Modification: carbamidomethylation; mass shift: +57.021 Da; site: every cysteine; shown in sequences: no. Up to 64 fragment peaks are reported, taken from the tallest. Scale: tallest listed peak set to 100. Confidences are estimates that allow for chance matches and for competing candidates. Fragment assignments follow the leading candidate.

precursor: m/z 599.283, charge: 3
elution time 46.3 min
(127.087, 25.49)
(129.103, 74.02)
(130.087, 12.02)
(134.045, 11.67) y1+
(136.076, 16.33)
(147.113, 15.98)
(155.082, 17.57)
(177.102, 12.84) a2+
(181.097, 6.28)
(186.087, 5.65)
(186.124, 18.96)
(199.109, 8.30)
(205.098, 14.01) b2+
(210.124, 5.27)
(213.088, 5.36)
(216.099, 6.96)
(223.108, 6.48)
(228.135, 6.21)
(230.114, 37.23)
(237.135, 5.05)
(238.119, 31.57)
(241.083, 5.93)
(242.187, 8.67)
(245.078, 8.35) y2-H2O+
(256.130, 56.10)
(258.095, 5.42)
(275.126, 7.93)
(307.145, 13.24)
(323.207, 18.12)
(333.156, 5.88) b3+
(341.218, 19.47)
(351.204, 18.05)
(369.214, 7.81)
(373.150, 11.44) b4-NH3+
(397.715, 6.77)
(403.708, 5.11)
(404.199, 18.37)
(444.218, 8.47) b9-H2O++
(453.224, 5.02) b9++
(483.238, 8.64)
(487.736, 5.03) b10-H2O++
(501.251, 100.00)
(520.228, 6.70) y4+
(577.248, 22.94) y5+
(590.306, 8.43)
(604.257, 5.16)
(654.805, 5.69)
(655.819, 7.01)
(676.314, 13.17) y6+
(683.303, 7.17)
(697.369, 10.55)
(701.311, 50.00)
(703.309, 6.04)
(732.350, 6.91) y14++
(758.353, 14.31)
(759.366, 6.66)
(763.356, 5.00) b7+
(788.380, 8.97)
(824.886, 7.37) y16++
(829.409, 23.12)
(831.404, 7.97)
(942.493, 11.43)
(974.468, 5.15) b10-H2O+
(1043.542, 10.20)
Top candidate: FGQGVHHAASQVGKEED (confidence 99%)
Mods: none | Molecular formula: C76H114N24O27 | Calculated monoisotopic mass: 1794.8285 Da | Matched intensity: 16% | Bonds covered: 9 of 16 | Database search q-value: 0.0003 | Protein: Suprabasin (SBSN, Q6UWP8) | Protein's organism: Homo sapiens

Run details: The proteins underwent trypsin digestion. Peptides were fragmented with HCD and the spectra were recorded on Q Exactive HF.